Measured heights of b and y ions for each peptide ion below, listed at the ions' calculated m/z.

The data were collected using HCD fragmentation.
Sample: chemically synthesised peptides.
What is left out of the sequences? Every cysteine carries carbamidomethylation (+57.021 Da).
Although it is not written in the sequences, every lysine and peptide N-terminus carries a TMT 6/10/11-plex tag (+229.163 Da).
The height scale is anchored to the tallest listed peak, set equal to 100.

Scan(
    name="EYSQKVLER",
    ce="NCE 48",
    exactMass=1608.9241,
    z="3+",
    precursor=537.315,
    peak_list=[(175.119, 100, "y_1"), (359.213, 40, "b_1"), (547.816, 35, "b_5²⁺"), (522.276, 18, "b_2"), (609.308, 14, "b_3"), (737.367, 10, "b_4"), (417.246, 9, "y_3"), (304.162, 8, "y_2"), (516.314, 8, "y_4"), (597.350, 7, "b_6²⁺"), (544.835, 3, "y_7²⁺"), (718.414, 2, "b_8²⁺"), (501.319, 1, "y_6²⁺"), (653.892, 1, "b_7²⁺"), (1088.662, 1, "y_7")]
)

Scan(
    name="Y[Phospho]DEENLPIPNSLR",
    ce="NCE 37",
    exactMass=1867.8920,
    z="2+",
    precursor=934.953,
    peak_list=[(586.331, 100, "y_5"), (796.468, 78, "y_7"), (960.355, 69, "b_5"), (588.227, 63, "b_2"), (1073.439, 63, "b_6"), (175.119, 60, "y_1"), (1281.680, 29, "y_11"), (909.552, 24, "y_8"), (1283.576, 24, "b_8"), (846.312, 23, "b_4"), (473.200, 22, "b_1"), (717.269, 22, "b_3"), (1023.595, 21, "y_9"), (1152.637, 17, "y_10"), (375.235, 13, "y_3"), (288.203, 11, "y_2"), (1170.492, 10, "b_7"), (1396.707, 9, "y_12"), (699.415, 8, "y_6"), (1694.788, 7, "b_12"), (489.278, 5, "y_4")]
)

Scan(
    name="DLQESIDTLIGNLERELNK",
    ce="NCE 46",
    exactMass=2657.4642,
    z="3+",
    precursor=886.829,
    peak_list=[(345.197, 100, "b_1"), (586.340, 38, "b_3"), (458.281, 34, "b_2"), (715.382, 31, "b_4"), (802.414, 29, "b_5"), (1030.525, 22, "b_7"), (376.276, 21, "y_1"), (490.319, 12, "y_2"), (603.403, 10, "y_3"), (732.445, 8, "y_4"), (1131.573, 6, "b_8"), (915.498, 5, "b_6"), (1301.737, 5, "y_9"), (1414.822, 3, "y_10"), (1244.657, 2, "b_9")]
)

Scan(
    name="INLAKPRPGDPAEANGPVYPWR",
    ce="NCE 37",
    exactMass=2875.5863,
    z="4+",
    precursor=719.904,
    peak_list=[(507.649, 100, "b_10³⁺"), (760.969, 35, "b_10²⁺"), (606.693, 26, "b_13³⁺"), (719.744, 26, "b_17³⁺"), (458.251, 24, "y_3"), (621.314, 23, "y_4"), (874.457, 18, "y_7"), (817.436, 17, "y_6"), (1356.670, 17, "y_12"), (499.842, 16, "b_5²⁺"), (687.393, 15, "b_16³⁺"), (909.536, 15, "b_13²⁺"), (175.119, 14, "y_1"), (630.372, 14, "b_14³⁺"), (668.386, 14, "b_15³⁺"), (988.500, 9, "y_8"), (1002.076, 9, "b_15²⁺"), (1030.586, 9, "b_16²⁺"), (343.254, 8, "b_1"), (945.054, 8, "b_14²⁺"), (901.499, 7, "b_21³⁺"), (409.221, 6, "y_6²⁺"), (563.679, 6, "b_12³⁺"), (1059.537, 6, "y_9"), (845.014, 5, "b_12²⁺"), (417.948, 3, "b_7³⁺"), (457.297, 3, "b_2"), (540.000, 3, "b_11³⁺"), (570.381, 3, "b_3"), (229.629, 2, "y_3²⁺"), (361.198, 2, "y_2"), (752.767, 2, "b_18³⁺"), (998.676, 2, "b_5"), (1188.580, 2, "y_10"), (311.161, 1, "y_4²⁺"), (437.732, 1, "y_7²⁺"), (641.418, 1, "b_4"), (1128.647, 1, "b_18²⁺"), (1210.655, 1, "y_20²⁺"), (1520.931, 1, "b_10")]
)

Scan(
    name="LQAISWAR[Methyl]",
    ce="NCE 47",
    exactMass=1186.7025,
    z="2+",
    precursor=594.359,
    peak_list=[(189.135, 100, "y_1"), (542.350, 70, "b_3"), (471.313, 69, "b_2"), (343.254, 46, "b_1"), (655.434, 28, "b_4"), (742.466, 25, "b_5"), (260.172, 9, "y_2"), (533.283, 8, "y_4"), (717.404, 7, "y_6"), (446.251, 5, "y_3"), (646.367, 5, "y_5"), (845.463, 5, "y_7"), (928.545, 1, "b_6")]
)

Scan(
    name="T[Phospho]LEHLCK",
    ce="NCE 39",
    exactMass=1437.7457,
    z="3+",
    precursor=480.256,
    peak_list=[(536.306, 100, "y_2"), (376.276, 39, "y_1"), (649.390, 37, "y_3"), (653.311, 20, "b_3"), (393.728, 14, "y_4²⁺"), (395.689, 14, "b_4²⁺"), (411.184, 7, "b_1"), (268.657, 5, "y_2²⁺"), (325.199, 5, "y_3²⁺"), (786.449, 4, "y_4"), (790.370, 3, "b_4"), (524.268, 2, "b_2"), (458.250, 1, "y_5²⁺"), (514.792, 1, "y_6²⁺")]
)

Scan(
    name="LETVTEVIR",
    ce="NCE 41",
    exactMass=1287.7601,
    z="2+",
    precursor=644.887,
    peak_list=[(175.119, 100, "y_1"), (902.503, 53, "b_6"), (573.345, 45, "b_3"), (672.413, 36, "b_4"), (472.297, 34, "b_2"), (773.461, 32, "b_5"), (387.271, 30, "y_3"), (343.254, 27, "b_1"), (817.478, 20, "y_7"), (946.520, 18, "y_8"), (288.203, 12, "y_2"), (1001.572, 11, "b_7"), (617.362, 9, "y_5"), (716.430, 7, "y_6"), (516.314, 6, "y_4")]
)

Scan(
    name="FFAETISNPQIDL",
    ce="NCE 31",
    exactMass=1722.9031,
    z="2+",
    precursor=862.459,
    peak_list=[(1139.593, 100, "b_8"), (825.434, 87, "b_5"), (585.324, 67, "y_5"), (938.518, 67, "b_6"), (1025.551, 54, "b_7"), (724.387, 48, "b_4"), (595.344, 20, "b_3"), (524.307, 15, "b_2"), (377.239, 12, "b_1"), (247.129, 11, "y_2"), (360.213, 6, "y_3"), (1364.705, 6, "b_10"), (488.271, 3, "y_4"), (699.367, 3, "y_6"), (132.102, 2, "y_1")]
)

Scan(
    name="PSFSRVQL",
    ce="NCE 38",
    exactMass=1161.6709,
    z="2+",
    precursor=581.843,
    peak_list=[(402.732, 100, "b_5²⁺"), (561.323, 89, "b_3"), (516.295, 63, "b_7²⁺"), (648.355, 29, "b_4"), (260.160, 18, "y_2"), (452.266, 18, "b_6²⁺"), (132.102, 14, "y_1"), (749.430, 13, "y_6"), (602.362, 12, "y_5"), (414.255, 6, "b_2"), (515.330, 6, "y_4"), (359.229, 5, "y_3")]
)

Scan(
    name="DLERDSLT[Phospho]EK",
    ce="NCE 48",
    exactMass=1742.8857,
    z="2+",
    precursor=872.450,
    peak_list=[(345.197, 100, "b_1"), (376.276, 35, "y_1"), (587.324, 29, "b_3"), (458.281, 21, "b_2"), (505.318, 12, "y_2"), (858.452, 10, "b_5"), (743.425, 6, "b_4"), (945.484, 4, "b_6")]
)

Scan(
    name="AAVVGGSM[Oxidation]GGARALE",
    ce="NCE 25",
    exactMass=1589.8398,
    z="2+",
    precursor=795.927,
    peak_list=[(722.401, 100, "b_14²⁺"), (471.313, 80, "b_3"), (570.381, 65, "b_4"), (301.207, 38, "b_1"), (372.244, 38, "b_2"), (1021.473, 36, "y_11"), (630.340, 27, "b_12²⁺"), (1120.542, 26, "y_12"), (665.859, 17, "b_13²⁺"), (1219.610, 14, "y_13"), (627.403, 13, "b_5"), (1290.647, 12, "y_14"), (673.363, 9, "y_7"), (771.456, 8, "b_7"), (964.452, 7, "y_10"), (684.424, 6, "b_6"), (261.145, 4, "y_2")]
)

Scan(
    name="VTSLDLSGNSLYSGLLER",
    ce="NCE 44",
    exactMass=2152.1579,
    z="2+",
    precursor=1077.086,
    peak_list=[(745.429, 100, "b_5"), (329.239, 65, "b_1"), (175.119, 63, "y_1"), (430.286, 43, "b_2"), (517.318, 34, "b_3"), (1408.743, 29, "y_13"), (858.513, 22, "b_6"), (630.402, 17, "b_4"), (945.545, 15, "b_7"), (1295.659, 14, "y_12"), (587.351, 13, "y_5"), (674.383, 11, "y_6"), (1002.567, 10, "b_8"), (1116.610, 10, "b_9"), (837.446, 9, "y_7"), (304.162, 8, "y_2"), (950.531, 8, "y_8"), (1208.627, 8, "y_11"), (1037.563, 7, "y_9"), (1203.642, 7, "b_10"), (530.330, 5, "y_4"), (417.246, 4, "y_3"), (1151.605, 4, "y_10"), (1523.770, 4, "y_14"), (1824.934, 4, "y_17"), (862.447, 2, "y_16²⁺"), (1723.886, 2, "y_16"), (1979.053, 2, "b_17")]
)

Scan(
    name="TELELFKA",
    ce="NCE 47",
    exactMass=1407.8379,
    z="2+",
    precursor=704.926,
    peak_list=[(702.387, 100, "b_4"), (460.260, 96, "b_2"), (331.218, 41, "b_1"), (573.345, 41, "b_3"), (447.313, 33, "y_2"), (815.471, 25, "b_5"), (594.381, 21, "y_3"), (707.465, 10, "y_4"), (836.508, 5, "y_5"), (962.540, 4, "b_6"), (1078.635, 3, "y_7"), (475.300, 2, "y_6²⁺")]
)

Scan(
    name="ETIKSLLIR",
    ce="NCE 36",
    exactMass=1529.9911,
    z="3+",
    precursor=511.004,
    peak_list=[(622.405, 100, "b_7²⁺"), (565.863, 78, "b_6²⁺"), (175.119, 53, "y_1"), (509.321, 46, "b_5²⁺"), (678.947, 41, "b_8²⁺"), (586.900, 26, "y_8²⁺"), (465.805, 15, "b_4²⁺"), (359.213, 9, "b_1"), (601.403, 8, "y_5"), (460.260, 6, "b_2"), (514.371, 5, "y_4"), (573.345, 5, "b_3"), (479.834, 4, "y_6²⁺"), (536.376, 4, "y_7²⁺"), (288.203, 3, "y_2"), (401.287, 3, "y_3"), (1172.793, 3, "y_8")]
)